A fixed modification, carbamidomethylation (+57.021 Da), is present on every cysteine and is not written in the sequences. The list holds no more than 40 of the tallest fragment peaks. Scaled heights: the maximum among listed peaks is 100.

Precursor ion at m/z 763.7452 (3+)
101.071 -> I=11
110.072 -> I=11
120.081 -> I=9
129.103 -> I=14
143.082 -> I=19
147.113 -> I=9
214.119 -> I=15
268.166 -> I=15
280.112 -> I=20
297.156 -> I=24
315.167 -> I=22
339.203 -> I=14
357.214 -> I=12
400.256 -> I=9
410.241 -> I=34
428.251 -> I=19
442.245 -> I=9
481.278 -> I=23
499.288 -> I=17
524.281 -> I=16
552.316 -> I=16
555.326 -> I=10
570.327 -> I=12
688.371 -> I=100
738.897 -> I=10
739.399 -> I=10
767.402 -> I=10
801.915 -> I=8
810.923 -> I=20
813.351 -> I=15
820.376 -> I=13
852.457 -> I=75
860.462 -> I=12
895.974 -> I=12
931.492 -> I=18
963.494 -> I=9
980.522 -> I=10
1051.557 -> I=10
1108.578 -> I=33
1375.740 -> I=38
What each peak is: 147.113: y1 +K, 442.245: y4 +GTH, 555.326: y5 +L, 852.457: y8 +PAE, 980.522: y9 +Q, 1051.557: y10 +A, 1108.578: y11 +G, 1375.740: y14 +PGL, 688.371: y14^2, 738.897: y15^2 +T, 767.402: y16^2 +G, 810.923: y17^2 +S, 860.462: y18^2 +V, 895.974: y19^2 +A, 931.492: y20^2 +A, 143.082: b2 +AA, 214.119: b3 +A, 315.167: b4 +T, 428.251: b5 +L, 499.288: b6 +A, 570.327: b7 +A, 129.103: y1-18, 963.494: y9-17, 801.915: y17-18^2, 297.156: b4-18, 410.241: b5-18, 481.278: b6-18, 552.316: b7-18, 400.256: a5, 268.166: internal PGL, 357.214: internal AATL, 524.281: internal PGLGAQ, 101.071: immonium Q, 110.072: immonium H, 739.399: y15^2 13C
Shortlist: {"AAATLAAVSGTPGLGAQPAELGTHK": "99%"}
Mods: none; Calculated monoisotopic mass: 2288.2125 Da; Explained intensity: 91%; Bonds covered: 17 of 24; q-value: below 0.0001; Residues the ladder does not order: P12-L14, P18-E20, G22-H24

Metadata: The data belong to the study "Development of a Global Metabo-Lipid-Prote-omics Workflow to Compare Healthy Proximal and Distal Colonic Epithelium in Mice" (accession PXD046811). Organism of origin: Mus musculus. Sample details: genotype: wild type; health: healthy. Proteins were proteolysed with trypsin. Recorded with HCD fragmentation (instrument: Q Exactive HF-X).